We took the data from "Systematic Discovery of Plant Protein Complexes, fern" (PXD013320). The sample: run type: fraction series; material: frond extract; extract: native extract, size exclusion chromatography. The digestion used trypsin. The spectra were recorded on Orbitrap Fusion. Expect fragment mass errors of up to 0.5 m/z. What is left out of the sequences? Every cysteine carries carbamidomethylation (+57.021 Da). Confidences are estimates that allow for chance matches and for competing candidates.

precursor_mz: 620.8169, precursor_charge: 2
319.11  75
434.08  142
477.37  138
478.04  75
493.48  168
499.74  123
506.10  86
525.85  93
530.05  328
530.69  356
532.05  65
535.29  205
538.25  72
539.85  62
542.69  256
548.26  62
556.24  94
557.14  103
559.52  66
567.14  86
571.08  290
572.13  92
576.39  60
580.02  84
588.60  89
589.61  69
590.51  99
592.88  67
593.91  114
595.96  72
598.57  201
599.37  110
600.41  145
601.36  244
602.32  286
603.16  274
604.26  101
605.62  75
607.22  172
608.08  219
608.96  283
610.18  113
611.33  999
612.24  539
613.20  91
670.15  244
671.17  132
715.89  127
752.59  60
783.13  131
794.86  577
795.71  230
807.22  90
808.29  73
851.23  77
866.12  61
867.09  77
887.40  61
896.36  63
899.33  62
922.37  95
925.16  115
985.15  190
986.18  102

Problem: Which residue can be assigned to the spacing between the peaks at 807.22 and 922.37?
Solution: The residue mass of aspartate (D) is 115.03, which matches the gap of 115.15.

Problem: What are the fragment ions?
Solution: 319.11 = y(3)+ +SGR; 434.08 = y(4)+ +D; 783.13 = y(7)+ +IVH; 985.15 = y(9)+ +SD; 542.69 = y(10)++ +V; 807.22 = b(8)+; 922.37 = b(9)+ +D; 571.08 = y(5)+ or b(6)+; 670.15 = y(6)+ or b(7)+; 611.33 = parent-H2O++; 986.18 = y(9)+ 13C

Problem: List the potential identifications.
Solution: GVVSDIVHDSGR [99%]

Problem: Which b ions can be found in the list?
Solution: b8 and b9.

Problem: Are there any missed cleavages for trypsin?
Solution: There are none.

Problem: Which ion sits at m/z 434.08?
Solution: Peak at m/z 434.08, assigned y(4)+: the last 4 residues (DSGR), charge 1+.